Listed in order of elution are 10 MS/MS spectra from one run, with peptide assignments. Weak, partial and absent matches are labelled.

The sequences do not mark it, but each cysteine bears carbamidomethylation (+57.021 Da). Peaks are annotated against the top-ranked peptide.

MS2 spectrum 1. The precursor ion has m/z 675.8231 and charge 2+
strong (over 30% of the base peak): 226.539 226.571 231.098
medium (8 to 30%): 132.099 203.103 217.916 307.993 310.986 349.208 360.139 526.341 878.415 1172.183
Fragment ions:
mz,ion
349.208,y3 +TTK
878.415,y8
231.098,b2 +TE
360.139,b3 +E
203.103,a2
Best candidate: TEELDQQSATTK [90%]
Calculated mass: 1349.6311 Da; From protein: F-box domain-containing protein (FOMPIDRAFT_1121070, S8E7W8); Residues whose order the peaks leave open: T1-E2, D5-A9, T10-K12

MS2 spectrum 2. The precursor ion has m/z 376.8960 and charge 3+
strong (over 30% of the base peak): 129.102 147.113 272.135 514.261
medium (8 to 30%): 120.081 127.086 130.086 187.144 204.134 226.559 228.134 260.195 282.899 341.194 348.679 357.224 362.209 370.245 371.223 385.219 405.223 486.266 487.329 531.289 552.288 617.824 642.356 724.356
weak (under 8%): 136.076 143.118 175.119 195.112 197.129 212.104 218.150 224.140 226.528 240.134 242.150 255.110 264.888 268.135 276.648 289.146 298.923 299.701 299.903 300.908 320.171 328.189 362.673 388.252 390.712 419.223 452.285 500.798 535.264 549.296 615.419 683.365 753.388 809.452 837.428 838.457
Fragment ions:
mz,ion
147.113,y1 +K
260.195,y2 +L
388.252,y3 +Q
615.419,y5 +KV
272.135,b2 +RD
385.219,b3 +L
514.261,b4 +E
642.356,b5 +K
129.102,y1-H2O
130.086,y1-NH3
370.245,y3-H2O
299.701,y5-NH3²⁺
255.110,b2-NH3
362.209,b6-H2O²⁺
357.224,a3
486.266,a4
Best candidate: RDLEKVQLK [99%]
Calculated mass: 1127.6663 Da; Residues whose order the peaks leave open: R1-D2

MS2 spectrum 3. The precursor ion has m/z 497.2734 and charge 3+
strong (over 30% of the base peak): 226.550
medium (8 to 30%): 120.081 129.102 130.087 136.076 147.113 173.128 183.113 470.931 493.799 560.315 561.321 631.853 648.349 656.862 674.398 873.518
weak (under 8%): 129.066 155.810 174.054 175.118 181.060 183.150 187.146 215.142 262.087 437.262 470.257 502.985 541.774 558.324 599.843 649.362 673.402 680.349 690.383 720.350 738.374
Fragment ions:
mz,ion
147.113,y1 +K
873.518,y7
437.262,y7²⁺
493.799,y8²⁺ +I
558.324,y9²⁺ +E
631.853,y10²⁺ +M[Oxidation]
129.102,y1-H2O
130.087,y1-NH3
599.843,y10-CH4SO²⁺
680.349,y11-NH3²⁺
Best candidate: LNM[Oxidation]EIIDRLQTK [90%]
Calculated mass: 1488.7970 Da; From protein: Argonaute-like protein (FOMPIDRAFT_1058570, S8FRA0); Residues whose order the peaks leave open: L1-N2, I6-T11

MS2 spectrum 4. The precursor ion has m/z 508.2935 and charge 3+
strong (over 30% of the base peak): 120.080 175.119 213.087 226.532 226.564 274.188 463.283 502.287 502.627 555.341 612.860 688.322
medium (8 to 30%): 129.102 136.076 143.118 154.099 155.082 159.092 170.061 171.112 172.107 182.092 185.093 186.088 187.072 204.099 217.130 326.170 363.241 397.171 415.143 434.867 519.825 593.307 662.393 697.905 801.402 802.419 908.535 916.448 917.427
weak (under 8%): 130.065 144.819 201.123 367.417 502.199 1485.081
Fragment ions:
mz,ion
175.119,y1 +R
363.241,y6²⁺
463.283,y8²⁺ +AE
519.825,y9²⁺ +L
555.341,y10²⁺ +A
612.860,y11²⁺ +D
662.393,y12²⁺ +V
697.905,y13²⁺ +A
908.535,y8-NH3
182.092,b2-H2O
397.171,b4-NH3
172.107,a2
502.287,precursor-H2O³⁺
502.627,precursor-NH3³⁺
Best candidate: QAVDALAERPAILR [99%]
Calculated mass: 1521.8627 Da; From protein: Multifunctional tryptophan biosynthesis protein (FOMPIDRAFT_157524, S8E5T4); Residues whose order the peaks leave open: A7-E8, R9-L13

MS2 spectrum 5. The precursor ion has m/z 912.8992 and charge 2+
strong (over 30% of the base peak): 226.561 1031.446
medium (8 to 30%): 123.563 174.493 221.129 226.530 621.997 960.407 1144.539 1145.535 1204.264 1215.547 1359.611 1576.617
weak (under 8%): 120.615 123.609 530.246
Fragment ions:
mz,ion
960.407,y8
1031.446,y9 +A
1144.539,y10 +I
1215.547,y11 +A
1359.611,y13 +GS
221.129,a2
1145.535,y10 isotope
Best candidate: TFGCGSAIASSSYMTER [90%]
Calculated mass: 1823.7818 Da; From protein: Iron-sulfur cluster assembly protein (DAEQUDRAFT_809109, A0A165SYU9); Residues whose order the peaks leave open: T1-C4, G5-S6, S10-R17

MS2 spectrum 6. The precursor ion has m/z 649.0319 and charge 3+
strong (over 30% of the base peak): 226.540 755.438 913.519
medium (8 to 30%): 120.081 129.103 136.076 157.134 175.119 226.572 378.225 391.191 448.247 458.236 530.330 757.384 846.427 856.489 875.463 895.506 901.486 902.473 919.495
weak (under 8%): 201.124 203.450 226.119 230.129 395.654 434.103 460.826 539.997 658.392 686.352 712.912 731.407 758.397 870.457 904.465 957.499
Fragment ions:
mz,ion
175.119,y1 +R
530.330,y4 +ILE
658.392,y5 +Q
755.438,y6 +P
378.225,y6²⁺
856.489,y7 +T
913.519,y8 +G
919.495,b9
895.506,y8-H2O
901.486,b9-H2O
902.473,b9-NH3
201.124,internal-LS
226.119,internal-PQ
Best candidate: KM[Oxidation]VVLSSGTLGTPQILER [45%]; alternatively KM[Oxidation]VVISSGTLGTPQILER [45%]

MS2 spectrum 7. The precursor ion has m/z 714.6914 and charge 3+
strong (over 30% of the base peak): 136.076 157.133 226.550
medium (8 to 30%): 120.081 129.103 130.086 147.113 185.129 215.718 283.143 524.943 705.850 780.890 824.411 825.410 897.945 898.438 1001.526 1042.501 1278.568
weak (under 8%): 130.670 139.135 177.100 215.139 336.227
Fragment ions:
mz,ion
147.113,y1 +K
1001.526,y8
780.890,y13²⁺
824.411,y14²⁺ +S
897.945,y15²⁺ +F
185.129,b2 +AL
1278.568,b11
129.103,y1-H2O
130.086,y1-NH3
157.133,a2
120.081,F immonium
136.076,Y immonium
898.438,y15²⁺ isotope
Best candidate: ALYFSMIDEAHKEPSLYK [90%]
Calculated mass: 2141.0503 Da; From protein: Glutathione reductase (FOMPIDRAFT_1037476, S8E5B9); Residues whose order the peaks leave open: A1-L2, M6-A10, K12-Y17

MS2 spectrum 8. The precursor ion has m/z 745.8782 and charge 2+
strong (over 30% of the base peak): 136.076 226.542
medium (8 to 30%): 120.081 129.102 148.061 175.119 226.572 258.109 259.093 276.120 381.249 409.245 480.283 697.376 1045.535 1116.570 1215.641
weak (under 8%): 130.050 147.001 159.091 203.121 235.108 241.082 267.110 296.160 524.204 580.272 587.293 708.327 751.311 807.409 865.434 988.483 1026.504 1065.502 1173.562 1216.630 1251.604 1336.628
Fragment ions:
mz,ion
148.061,y1 +E
276.120,y2 +Q
296.160,b3 +[Gln->pyro-Glu]-QAI
409.245,b4 +I
480.283,b5 +A
1045.535,b10
1116.570,b11 +A
1215.641,b12 +V
130.050,y1-H2O
258.109,y2-H2O
259.093,y2-NH3
381.249,a4
Best candidate: [Gln->pyro-Glu]-QAIIAIEHEGAVQE [99%]
Calculated mass: 1489.7413 Da; From protein: Ribosomal protein L19 (FOMPIDRAFT_1024798, S8F8X1); Residues whose order the peaks leave open: Q1-I3, I6-G10

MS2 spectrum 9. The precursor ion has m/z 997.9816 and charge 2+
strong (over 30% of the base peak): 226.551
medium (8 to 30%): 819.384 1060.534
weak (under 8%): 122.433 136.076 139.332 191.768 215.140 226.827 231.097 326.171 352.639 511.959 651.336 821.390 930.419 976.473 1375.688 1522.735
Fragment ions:
mz,ion
819.384,y7
1060.534,y9 +LQ
1375.688,y12 +TDV
1522.735,y13 +F
930.419,y8-NH3
326.171,b3-H2O
215.140,a2
Best candidate: EITEFTDVLQPFCNGPK [90%]
Calculated mass: 1993.9455 Da; From protein: W2 domain-containing protein (FOMPIDRAFT_1021680, S8EL27); Residues whose order the peaks leave open: E1-E4, T6-V8, L9-Q10, P11-K17

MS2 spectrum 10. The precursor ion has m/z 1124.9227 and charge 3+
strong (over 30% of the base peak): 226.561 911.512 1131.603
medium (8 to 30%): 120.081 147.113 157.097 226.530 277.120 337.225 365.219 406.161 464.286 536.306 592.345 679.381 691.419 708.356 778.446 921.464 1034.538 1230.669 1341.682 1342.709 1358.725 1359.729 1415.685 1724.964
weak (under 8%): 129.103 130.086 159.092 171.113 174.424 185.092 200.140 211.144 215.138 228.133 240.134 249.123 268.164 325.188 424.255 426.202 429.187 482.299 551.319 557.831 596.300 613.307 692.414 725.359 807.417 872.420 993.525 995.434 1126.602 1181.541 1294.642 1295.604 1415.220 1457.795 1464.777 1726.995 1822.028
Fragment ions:
mz,ion
147.113,y1 +K
536.306,y4 +EFI
708.356,y6 +GD
807.417,y7 +V
921.464,y8 +N
1034.538,y9 +L
1131.603,y10 +P
1230.669,y11 +V
1358.725,y12 +Q
1457.795,y13 +V
1724.964,y16 +PGL
1822.028,y17 +P
911.512,y17²⁺
277.120,b2 +FE
406.161,b3 +E
995.434,b8
1181.541,b9 +W
129.103,y1-H2O
130.086,y1-NH3
1341.682,y12-NH3
249.123,a2
157.097,internal-VG
171.113,internal-AV
185.092,internal-SP
200.140,internal-LN-CO
211.144,internal-PL
228.133,internal-LN
268.164,internal-PGL
325.188,internal-QVP
365.219,internal-PPGL
424.255,internal-VQVP
429.187,internal-NQW
464.286,internal-PPGLV
592.345,internal-PPGLVQ
596.300,internal-PLNVGD
120.081,F immonium
159.092,W immonium
1359.729,y12 isotope
Best candidate: FEEFSLNQWLAVSPPGLVQVPLNVGDEFIK [99%]
Calculated mass: 3371.7442 Da; Residues whose order the peaks leave open: F1-E2, F4-Q8, L10-S13, P15-L17, G25-D26, E27-I29

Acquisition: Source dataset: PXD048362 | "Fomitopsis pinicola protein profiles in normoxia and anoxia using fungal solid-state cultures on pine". Taxonomy: Fomitopsis pinicola. Shotgun proteomics compared the brown-rot fungus Fomitopsis pinicola grown in solid-state culture on pine wood under normoxia (air) and anoxia (nitrogen). The aim was to characterise the molecular changes, including wood-degrading enzymes, induced by each atmosphere. Digestion enzyme: trypsin. Acquired on Orbitrap Exploris 480.